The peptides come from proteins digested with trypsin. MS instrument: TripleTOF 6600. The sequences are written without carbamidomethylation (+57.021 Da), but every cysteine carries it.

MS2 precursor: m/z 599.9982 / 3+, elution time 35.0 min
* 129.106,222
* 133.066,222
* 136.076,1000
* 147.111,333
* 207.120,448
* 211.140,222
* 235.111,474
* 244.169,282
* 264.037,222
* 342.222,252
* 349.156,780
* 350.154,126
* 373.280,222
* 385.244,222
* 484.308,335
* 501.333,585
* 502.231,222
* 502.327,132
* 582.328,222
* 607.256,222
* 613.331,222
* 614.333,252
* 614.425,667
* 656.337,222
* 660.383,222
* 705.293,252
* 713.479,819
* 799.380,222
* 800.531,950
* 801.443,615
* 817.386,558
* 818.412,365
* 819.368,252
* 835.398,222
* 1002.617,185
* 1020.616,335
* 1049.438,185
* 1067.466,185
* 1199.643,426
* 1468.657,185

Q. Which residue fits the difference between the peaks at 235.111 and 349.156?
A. The separation is 114.045, consistent with asparagine (N) at residue mass 114.043.

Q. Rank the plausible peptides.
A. AYNLGTGTGYSVLQLIK (prob. 0.99)

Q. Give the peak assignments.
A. 136.076 -> Imm-Y | 800.531 -> y7+ | 713.479 -> y6+ | 349.156 -> b3+ | 614.425 -> y5+ | 501.333 -> y4+ | 817.386 -> b9-H2O+ | 235.111 -> b2+ | 484.308 -> y4-NH3+ | 1020.616 -> y9+ | 147.111 -> y1+ | 373.280 -> y3+ | 502.231 -> b5-NH3+ | 835.398 -> b9+ | 1002.617 -> y9-H2O+ | 1067.466 -> b11-H2O+

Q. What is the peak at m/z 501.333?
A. The peak at m/z 501.333 belongs to y4+, i.e. the last 4 residues (QLIK), charge 1+.